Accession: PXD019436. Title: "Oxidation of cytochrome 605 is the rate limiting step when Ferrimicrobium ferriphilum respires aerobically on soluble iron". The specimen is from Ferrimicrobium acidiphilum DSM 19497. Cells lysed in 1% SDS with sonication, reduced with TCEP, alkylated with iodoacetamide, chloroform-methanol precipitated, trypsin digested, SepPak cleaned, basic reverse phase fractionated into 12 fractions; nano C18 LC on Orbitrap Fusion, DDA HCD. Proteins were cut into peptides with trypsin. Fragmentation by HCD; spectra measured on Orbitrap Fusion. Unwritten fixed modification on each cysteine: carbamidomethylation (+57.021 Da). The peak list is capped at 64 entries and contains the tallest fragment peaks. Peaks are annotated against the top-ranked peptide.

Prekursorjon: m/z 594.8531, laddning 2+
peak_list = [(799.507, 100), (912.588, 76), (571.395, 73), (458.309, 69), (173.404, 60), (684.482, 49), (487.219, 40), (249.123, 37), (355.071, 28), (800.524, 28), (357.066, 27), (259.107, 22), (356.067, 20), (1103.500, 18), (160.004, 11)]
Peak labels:
458.309,y4
571.395,y5
684.482,y6
799.507,y7
912.588,y8
259.107,b2-H2O
487.219,b4-H2O
249.123,a2
Sequence: EFLDLILAVR [99%]
Modified residues: none | Error: +0.2 ppm | Explained intensity: 71% | From protein: Gamma-glutamyl phosphate reductase (proA, A0A0D8FY30) | Organism: Ferrimicrobium acidiphilum | Measured neutral mass: 1187.692 Da